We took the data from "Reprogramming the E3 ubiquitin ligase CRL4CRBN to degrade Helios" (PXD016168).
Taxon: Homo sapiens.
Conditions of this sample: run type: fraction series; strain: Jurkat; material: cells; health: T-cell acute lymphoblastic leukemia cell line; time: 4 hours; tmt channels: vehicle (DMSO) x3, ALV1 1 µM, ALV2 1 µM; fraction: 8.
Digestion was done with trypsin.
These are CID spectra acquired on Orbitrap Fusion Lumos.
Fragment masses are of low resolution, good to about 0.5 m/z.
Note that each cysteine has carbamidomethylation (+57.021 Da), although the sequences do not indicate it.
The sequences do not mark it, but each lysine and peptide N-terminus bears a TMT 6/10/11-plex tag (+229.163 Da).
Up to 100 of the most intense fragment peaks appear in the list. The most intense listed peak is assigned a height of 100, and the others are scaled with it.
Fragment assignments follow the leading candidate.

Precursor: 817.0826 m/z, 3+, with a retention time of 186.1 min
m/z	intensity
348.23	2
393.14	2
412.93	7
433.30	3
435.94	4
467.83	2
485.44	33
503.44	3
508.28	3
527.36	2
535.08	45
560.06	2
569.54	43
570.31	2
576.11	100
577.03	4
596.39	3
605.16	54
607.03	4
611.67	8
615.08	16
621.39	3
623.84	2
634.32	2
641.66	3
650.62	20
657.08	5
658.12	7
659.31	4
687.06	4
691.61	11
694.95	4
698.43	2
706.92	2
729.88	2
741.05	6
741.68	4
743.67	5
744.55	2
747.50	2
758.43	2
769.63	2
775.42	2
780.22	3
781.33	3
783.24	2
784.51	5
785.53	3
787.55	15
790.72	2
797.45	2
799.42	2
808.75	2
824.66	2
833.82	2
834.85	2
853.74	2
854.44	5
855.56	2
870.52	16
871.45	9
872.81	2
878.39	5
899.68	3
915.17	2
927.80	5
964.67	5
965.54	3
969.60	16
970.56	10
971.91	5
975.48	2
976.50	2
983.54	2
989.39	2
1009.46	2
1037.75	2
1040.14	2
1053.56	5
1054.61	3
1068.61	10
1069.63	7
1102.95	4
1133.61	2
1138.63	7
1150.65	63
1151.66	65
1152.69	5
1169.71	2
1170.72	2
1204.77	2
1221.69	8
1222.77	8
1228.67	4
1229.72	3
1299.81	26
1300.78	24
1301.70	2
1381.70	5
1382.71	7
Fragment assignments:
m/z 485.44: b7 2+
m/z 508.28: y4
m/z 527.36: y9 2+
m/z 535.08: b8 2+
m/z 576.11: y10 2+
m/z 611.67: y11 2+
m/z 615.08: b9 2+
m/z 621.39: y5
m/z 650.62: b10 2+
m/z 691.61: y12 2+
m/z 741.05: y13 2+
m/z 784.51: y6
m/z 785.53: y6 isotope
m/z 870.52: b6
m/z 871.45: b6 isotope
m/z 969.60: b7
m/z 970.56: b7 isotope
m/z 1053.56: y9
m/z 1054.61: y9 isotope
m/z 1068.61: b8
m/z 1069.63: b8 isotope
m/z 1150.65: y10
m/z 1221.69: y11
m/z 1228.67: b9
m/z 1229.72: b9 isotope
m/z 1299.81: b10
m/z 1300.78: b10 isotope
m/z 1381.70: y12
Rank 1: VPADT(+27.99)EVVCAPPTAYIDFAR (0.80)
Precursor neutral mass: 2448.226 Da